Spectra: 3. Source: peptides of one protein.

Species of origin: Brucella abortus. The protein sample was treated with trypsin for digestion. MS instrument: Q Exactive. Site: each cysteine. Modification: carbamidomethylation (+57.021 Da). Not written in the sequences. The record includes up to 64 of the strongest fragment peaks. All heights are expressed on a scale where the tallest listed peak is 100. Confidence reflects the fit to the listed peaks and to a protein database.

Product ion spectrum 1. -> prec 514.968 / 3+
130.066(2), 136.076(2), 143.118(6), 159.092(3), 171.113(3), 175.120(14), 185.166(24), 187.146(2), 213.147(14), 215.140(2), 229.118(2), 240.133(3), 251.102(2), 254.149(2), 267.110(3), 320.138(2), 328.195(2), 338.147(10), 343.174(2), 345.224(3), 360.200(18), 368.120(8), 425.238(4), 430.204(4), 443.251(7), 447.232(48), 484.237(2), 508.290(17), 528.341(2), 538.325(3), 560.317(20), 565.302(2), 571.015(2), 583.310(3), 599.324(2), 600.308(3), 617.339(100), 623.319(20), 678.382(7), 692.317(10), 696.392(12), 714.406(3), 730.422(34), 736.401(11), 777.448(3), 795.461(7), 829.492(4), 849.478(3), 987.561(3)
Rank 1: LVETLGTVLGLSGQR (secure)
Peak identities:
130.066(2) [none], 136.076(2) [none], 143.118(6) [internal LG-CO], 159.092(3) [none], 171.113(3) [internal LG], 175.120(14) [y1], 185.166(24) [a2], 187.146(2) [internal TL-CO], 213.147(14) [none], 215.140(2) [internal TL], 229.118(2) [internal VE], 240.133(3) [none], 251.102(2) [none], 254.149(2) [none], 267.110(3) [none], 320.138(2) [none], 328.195(2) [none], 338.147(10) [none], 343.174(2) [y3-NH3], 345.224(3) [none], 360.200(18) [y3], 368.120(8) [none], 425.238(4) [b4-H2O], 430.204(4) [y4-NH3], 443.251(7) [b4], 447.232(48) [y4], 484.237(2) [none], 508.290(17) [none], 528.341(2) [none], 538.325(3) [b5-H2O], 560.317(20) [y5], 565.302(2) [none], 571.015(2) [none], 583.310(3) [none], 599.324(2) [y6-H2O], 600.308(3) [y6-NH3], 617.339(100) [y6], 623.319(20) [none], 678.382(7) [none], 692.317(10) [none], 696.392(12) [b7-H2O], 714.406(3) [b7], 730.422(34) [y7], 736.401(11) [none], 777.448(3) [none], 795.461(7) [b8-H2O], 829.492(4) [y8], 849.478(3) [none], 987.561(3) [y10]
Likely co-fragmented peptide: EHAPWALLDYGIR, 3+, precursor 514.27. Ions: b2 267.110, b3 338.147, y3 345.224, y4 508.290, y5 623.319, b6 692.317, y6 736.401

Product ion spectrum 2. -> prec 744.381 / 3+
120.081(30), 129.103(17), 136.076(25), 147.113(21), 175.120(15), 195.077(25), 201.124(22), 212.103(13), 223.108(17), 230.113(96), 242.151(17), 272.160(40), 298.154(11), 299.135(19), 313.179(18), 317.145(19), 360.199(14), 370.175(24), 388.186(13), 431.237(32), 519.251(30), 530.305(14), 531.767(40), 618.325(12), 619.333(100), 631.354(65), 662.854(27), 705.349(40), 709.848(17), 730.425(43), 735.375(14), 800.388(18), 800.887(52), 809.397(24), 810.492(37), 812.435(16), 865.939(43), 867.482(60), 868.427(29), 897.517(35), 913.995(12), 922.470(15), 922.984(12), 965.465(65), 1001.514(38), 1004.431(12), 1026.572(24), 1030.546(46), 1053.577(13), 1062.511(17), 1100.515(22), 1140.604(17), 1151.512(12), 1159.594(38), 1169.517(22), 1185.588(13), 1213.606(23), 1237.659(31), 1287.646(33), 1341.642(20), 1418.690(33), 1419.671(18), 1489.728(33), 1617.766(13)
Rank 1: TQSALLQAMQEYHVTVAGQR (secure)
Peak identities:
120.081(30) [none], 129.103(17) [none], 136.076(25) [imm. Y], 147.113(21) [none], 175.120(15) [y1], 195.077(25) [none], 201.124(22) [internal VT], 212.103(13) [b2-H2O], 223.108(17) [none], 230.113(96) [b2], 242.151(17) [internal LQ], 272.160(40) [internal SAL], 298.154(11) [none], 299.135(19) [b3-H2O], 313.179(18) [none], 317.145(19) [b3], 360.199(14) [y3], 370.175(24) [b4-H2O], 388.186(13) [b4], 431.237(32) [y4], 519.251(30) [none], 530.305(14) [y5], 531.767(40) [none], 618.325(12) [none], 619.333(100) [none], 631.354(65) [y6], 662.854(27) [none], 705.349(40) [none], 709.848(17) [y12^2], 730.425(43) [y7], 735.375(14) [none], 800.388(18) [y14-H2O^2], 800.887(52) [none], 809.397(24) [y14^2], 810.492(37) [none], 812.435(16) [none], 865.939(43) [y15^2], 867.482(60) [y8], 868.427(29) [none], 897.517(35) [none], 913.995(12) [none], 922.470(15) [none], 922.984(12) [none], 965.465(65) [none], 1001.514(38) [y18^2], 1004.431(12) [none], 1026.572(24) [none], 1030.546(46) [y9], 1053.577(13) [none], 1062.511(17) [none], 1100.515(22) [none], 1140.604(17) [none], 1151.512(12) [none], 1159.594(38) [y10], 1169.517(22) [none], 1185.588(13) [none], 1213.606(23) [none], 1237.659(31) [none], 1287.646(33) [y11], 1341.642(20) [none], 1418.690(33) [y12], 1419.671(18) [none], 1489.728(33) [y13], 1617.766(13) [none]
Likely co-fragmented peptide: ESFMLHYNFPPYSVGETGR, 3+, precursor 744.35. Ions: y5 519.251, y6 618.325, y9 965.465, b9 1169.517

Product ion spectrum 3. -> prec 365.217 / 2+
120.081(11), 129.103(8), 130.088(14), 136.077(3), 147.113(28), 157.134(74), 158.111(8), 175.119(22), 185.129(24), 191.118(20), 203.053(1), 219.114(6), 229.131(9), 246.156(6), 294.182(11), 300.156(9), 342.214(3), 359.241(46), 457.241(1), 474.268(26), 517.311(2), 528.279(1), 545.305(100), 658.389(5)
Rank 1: ALADIAR (secure)
Peak identities:
120.081(11) [none], 129.103(8) [none], 130.088(14) [none], 136.077(3) [none], 147.113(28) [none], 157.134(74) [a2], 158.111(8) [none], 175.119(22) [y1], 185.129(24) [b2], 191.118(20) [none], 203.053(1) [none], 219.114(6) [none], 229.131(9) [y2-NH3], 246.156(6) [y2], 294.182(11) [none], 300.156(9) [internal LAD], 342.214(3) [y3-NH3], 359.241(46) [y3], 457.241(1) [y4-NH3], 474.268(26) [y4], 517.311(2) [none], 528.279(1) [y5-NH3], 545.305(100) [y5], 658.389(5) [y6]

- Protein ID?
  MoxR, moxR protein (moxR, Q57BW2).

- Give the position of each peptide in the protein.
  ALADIAR (22-28), LVETLGTVLGLSGQR (70-84), TQSALLQAMQEYHVTVAGQR (136-155).

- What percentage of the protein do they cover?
  42 of 335 residues (13%).